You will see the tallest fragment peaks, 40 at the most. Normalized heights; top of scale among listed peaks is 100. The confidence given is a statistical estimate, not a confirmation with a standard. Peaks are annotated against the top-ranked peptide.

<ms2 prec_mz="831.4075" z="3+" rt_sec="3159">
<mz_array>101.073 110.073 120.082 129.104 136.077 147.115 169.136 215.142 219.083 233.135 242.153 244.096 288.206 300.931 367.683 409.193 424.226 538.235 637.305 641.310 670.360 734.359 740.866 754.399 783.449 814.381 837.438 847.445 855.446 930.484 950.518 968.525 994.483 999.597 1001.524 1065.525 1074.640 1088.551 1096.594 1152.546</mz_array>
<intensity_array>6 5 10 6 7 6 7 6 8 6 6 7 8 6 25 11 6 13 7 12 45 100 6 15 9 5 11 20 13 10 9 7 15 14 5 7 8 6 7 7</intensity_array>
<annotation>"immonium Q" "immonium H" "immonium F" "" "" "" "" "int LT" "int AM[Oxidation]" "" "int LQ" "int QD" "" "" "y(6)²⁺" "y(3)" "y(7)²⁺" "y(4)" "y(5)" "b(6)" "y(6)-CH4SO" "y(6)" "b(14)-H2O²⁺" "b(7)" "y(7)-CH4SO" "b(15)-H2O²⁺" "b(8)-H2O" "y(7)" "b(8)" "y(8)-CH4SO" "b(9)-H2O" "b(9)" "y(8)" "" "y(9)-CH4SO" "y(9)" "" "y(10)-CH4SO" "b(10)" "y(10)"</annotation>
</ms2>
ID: AFHDGLLTLQDESAM[Oxidation]LPVESM[Oxidation]R
Confidence: 99%
PTMs: oxidation on M15 and oxidation on M21 | Calculated monoisotopic mass: 2491.1723 Da | Mass error: +11.4 ppm | Bond coverage: 13 of 21 | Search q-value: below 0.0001 | Measured neutral mass: 2491.201 Da | Order taken from the database: A1-L6, D11-E12, S20-R22

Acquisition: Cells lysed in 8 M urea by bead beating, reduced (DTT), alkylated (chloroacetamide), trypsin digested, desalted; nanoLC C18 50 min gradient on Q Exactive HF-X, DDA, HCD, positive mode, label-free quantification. Sample details: material: bacterial cells; medium: meat simulation medium; time: exponential growth phase. Proteins were cut into peptides with trypsin. Instrument: Q Exactive HF-X (fragmentation by HCD).